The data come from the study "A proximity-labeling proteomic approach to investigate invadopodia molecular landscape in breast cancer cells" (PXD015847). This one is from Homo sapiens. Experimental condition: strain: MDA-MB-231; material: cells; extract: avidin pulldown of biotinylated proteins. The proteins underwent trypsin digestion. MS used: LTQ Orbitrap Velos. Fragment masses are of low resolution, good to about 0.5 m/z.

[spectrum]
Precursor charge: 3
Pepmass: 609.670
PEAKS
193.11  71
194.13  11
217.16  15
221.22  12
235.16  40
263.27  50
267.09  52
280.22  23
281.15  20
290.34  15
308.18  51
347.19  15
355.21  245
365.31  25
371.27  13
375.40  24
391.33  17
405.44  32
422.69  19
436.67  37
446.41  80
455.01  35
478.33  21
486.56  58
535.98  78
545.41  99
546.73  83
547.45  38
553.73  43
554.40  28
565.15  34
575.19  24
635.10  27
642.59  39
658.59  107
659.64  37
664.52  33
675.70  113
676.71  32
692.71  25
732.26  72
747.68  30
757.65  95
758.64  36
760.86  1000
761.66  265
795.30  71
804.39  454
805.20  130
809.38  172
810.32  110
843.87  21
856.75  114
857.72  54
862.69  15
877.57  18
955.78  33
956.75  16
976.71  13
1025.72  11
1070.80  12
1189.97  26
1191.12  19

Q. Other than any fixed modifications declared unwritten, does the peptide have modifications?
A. Yes - carbamidomethylation on the N-terminus and carbamidomethylation on C5.

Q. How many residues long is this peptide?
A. It has 16 residues.

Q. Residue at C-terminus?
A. R, that is, arginine.

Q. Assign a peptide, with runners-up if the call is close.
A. (+57.02)-YSGLC(+57.02)PHVVVLVATVR - strong, 85%

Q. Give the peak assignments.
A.
- b1, 221.22
- a2, 280.22
- b2, 308.18
- b3, 365.31
- y3, 375.40
- y4, 446.41
- b4, 478.33
- b8²⁺, 486.56
- b9²⁺, 535.98
- y5, 545.41
- y10²⁺, 546.73
- y6, 658.59
- y6 isotope, 659.64
- y12²⁺, 675.70
- y13²⁺, 732.26
- y7, 757.65
- y7 isotope, 758.64
- y14²⁺, 760.86
- y15²⁺, 804.39
- y8, 856.75
- y8 isotope, 857.72
- y9, 955.78
- y9 isotope, 956.75
- y11, 1189.97
- y11 isotope, 1191.12

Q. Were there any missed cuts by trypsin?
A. Count: 0.

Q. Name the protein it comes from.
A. C-1-tetrahydrofolate synthase, cytoplasmic (MTHFD1, P11586), residues 687 to 702.